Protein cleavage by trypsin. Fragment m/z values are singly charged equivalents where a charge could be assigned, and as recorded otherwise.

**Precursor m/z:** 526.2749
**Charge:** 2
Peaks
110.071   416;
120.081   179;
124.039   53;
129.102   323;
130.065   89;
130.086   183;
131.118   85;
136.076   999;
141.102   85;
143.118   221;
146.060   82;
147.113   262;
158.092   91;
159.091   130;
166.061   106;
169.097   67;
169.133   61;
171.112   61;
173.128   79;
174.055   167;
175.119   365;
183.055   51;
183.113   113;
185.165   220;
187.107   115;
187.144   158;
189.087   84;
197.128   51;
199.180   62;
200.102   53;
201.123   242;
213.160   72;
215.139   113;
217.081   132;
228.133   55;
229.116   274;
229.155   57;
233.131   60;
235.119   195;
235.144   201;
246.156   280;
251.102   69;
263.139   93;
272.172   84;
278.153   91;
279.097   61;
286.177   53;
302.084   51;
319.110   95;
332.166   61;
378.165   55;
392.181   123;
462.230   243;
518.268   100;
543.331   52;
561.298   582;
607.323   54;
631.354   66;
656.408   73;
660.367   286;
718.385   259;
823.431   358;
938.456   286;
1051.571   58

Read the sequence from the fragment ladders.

The precursor m/z of 526.2749 at charge 2+ translates to a neutral mass of 1050.535 Da.

The y series is read from the C-terminus and starts from water plus a proton (19.018):
y1 175.119: +156.101 = R
y2 246.156: +71.037 = A
y4 462.230: +216.074 = maybe D + T, or E + S; order not shown
y5 561.298: +99.068 = V
y6 660.367: +99.069 = V
y7 823.431: +163.064 = Y
y8 938.456: +115.025 = D
Going from the last y ion to the whole peptide (MH+): 113.09 = L/I

b series, N-terminal end first, starting from the mass of a proton (1.007):
b2 229.116: +228.109 = maybe D + L/I, or E + V, or M + P; order not shown
b3 392.181: +163.065 = Y

Reading, N- to C-terminus: LDYVV<gap 216.074>AR (unresolved stretches are given as masses). Leu and Ile weigh the same, so both are written L.

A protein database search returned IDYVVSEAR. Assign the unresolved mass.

Gap 216.074 -> SE (216.075)
The whole peptide comes to 1050.535 Da, against 1050.535 measured.

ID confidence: confident, 99%
What each peak is: 136.076 imm(Y) | 158.092 y1-NH3 | 169.097 VS-H2O internal | 175.119 y1 | 187.107 VS internal | 189.087 SE-CO internal | 201.123 a2 | 217.081 SE internal | 229.116 b2 | 235.144 YV-CO internal | 246.156 y2 | 251.102 DY-CO internal | 263.139 YV internal | 279.097 DY internal | 286.177 VVS internal | 378.165 DYV internal | 392.181 b3 | 462.230 y4 | 561.298 y5 | 660.367 y6 | 823.431 y7 | 938.456 y8